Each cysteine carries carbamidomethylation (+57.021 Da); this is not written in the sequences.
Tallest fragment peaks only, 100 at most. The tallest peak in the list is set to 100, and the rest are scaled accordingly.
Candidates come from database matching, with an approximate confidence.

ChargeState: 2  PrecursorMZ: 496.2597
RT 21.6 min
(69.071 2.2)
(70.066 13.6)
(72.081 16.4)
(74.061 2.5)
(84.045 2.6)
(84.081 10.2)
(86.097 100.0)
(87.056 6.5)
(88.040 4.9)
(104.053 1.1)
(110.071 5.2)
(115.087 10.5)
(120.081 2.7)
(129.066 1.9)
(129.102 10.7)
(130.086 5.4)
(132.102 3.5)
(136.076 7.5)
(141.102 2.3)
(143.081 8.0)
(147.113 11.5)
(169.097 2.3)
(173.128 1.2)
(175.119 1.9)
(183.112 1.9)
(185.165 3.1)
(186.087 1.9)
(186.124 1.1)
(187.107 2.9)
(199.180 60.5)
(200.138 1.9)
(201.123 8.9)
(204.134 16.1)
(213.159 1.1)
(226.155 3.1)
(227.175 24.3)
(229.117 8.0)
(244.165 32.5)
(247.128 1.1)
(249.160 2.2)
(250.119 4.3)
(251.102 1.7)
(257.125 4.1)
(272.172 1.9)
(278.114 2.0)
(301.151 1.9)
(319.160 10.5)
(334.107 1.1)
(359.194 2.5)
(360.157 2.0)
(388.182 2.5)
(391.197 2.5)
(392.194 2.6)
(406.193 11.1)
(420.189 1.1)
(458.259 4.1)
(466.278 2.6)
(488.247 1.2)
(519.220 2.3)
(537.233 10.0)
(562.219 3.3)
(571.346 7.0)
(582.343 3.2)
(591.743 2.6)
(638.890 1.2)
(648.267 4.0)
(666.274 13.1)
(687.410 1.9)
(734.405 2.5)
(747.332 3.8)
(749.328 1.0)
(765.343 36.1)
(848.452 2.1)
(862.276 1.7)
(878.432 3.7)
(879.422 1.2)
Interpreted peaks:
86.10 → Imm-L/I
199.18 → a2
765.34 → y7
227.18 → b2
72.08 → Imm-V
204.13 → y2
666.27 → y6
147.11 → y1
406.19 → y4
129.10 → y1-H2O
319.16 → y3
84.08 → Imm-K-NH3
537.23 → y5
201.12 → int(VE-CO)
229.12 → int(VE)
130.09 → y1-NH3
648.27 → y6-H2O
747.33 → y7-H2O
878.43 → y8
185.17 → int(IV-CO)
187.11 → y2-NH3
84.05 → Imm-E-H2O
388.18 → y4-H2O
519.22 → y5-H2O
360.16 → int(VEM)
301.15 → y3-H2O
104.05 → Imm-M
213.16 → int(IV)
186.12 → y2-H2O
334.11 → int(MSN[Deamidated])
Leading candidate: IIVEMSN[Deamidated]GK
Confidence: 99%
Close rivals: nothing close
Modifications: deamidation on N7
Theoretical neutral mass: 990.5056 Da
Error: -0.7 ppm
Matched intensity: 68%
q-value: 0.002
Measured neutral mass: 990.505 Da
Order taken from the database: none

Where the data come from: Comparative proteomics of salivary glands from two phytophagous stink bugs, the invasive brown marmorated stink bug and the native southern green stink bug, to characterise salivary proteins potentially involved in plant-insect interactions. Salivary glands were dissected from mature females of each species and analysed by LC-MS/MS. Sample details: material: salivary glands (mature females); extract: soluble protein, trypsin digest. Protease: trypsin. Measurements were performed with Q Exactive Plus as the instrument.